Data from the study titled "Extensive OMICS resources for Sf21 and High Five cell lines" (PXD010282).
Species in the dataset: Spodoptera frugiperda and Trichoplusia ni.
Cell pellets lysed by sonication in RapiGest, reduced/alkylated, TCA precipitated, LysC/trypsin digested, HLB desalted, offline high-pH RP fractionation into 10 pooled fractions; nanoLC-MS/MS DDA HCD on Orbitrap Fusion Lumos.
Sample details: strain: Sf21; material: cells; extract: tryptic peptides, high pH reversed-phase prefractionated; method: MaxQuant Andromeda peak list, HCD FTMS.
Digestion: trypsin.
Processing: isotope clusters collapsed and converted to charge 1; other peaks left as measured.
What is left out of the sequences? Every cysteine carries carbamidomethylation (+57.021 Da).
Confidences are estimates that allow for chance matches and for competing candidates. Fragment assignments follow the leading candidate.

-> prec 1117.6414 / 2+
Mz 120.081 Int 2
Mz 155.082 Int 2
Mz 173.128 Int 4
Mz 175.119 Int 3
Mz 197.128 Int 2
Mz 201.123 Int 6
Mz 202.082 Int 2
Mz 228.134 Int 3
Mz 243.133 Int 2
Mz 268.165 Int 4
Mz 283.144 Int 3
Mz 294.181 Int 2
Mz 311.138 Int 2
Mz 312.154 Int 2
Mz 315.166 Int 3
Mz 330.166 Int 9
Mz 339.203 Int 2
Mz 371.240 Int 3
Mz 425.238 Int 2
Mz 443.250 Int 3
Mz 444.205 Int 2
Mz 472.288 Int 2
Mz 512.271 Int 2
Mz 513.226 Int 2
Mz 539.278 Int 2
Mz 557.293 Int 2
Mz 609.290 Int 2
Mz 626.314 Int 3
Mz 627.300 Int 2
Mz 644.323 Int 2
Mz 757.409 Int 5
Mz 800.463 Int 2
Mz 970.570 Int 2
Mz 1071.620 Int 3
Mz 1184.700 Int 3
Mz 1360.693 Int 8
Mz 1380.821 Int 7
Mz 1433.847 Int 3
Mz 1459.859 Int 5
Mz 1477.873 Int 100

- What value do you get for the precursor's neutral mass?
  Subtract 1.00728 from the m/z and multiply the result by 2: 2233.268 Da.

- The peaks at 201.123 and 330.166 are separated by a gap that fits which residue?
  The spacing comes out at 129.043. That corresponds to glutamate (E), residue mass 129.043.

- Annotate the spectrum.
  175.119 y1 | 371.240 y3 | 472.288 y4 | 800.463 y7 | 970.570 y9 | 1071.620 y10 | 1184.700 y11 | 1380.821 y13 | 1477.873 y14 | 201.123 b2 | 330.166 b3 | 443.250 b4 | 644.323 b6 | 757.409 b7 | 1459.859 y14-18 | 312.154 b3-18 | 425.238 b4-18 | 512.271 b5-18 | 626.314 b6-18 | 627.300 b6-17 | 173.128 a2 | 197.128 internal-PV | 202.082 internal-SN | 228.134 internal-NI | 243.133 internal-EL | 294.181 internal-PPV | 315.166 internal-LSN

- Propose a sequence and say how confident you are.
  - TVELSNIPPVLTAVQTVTPVR 99%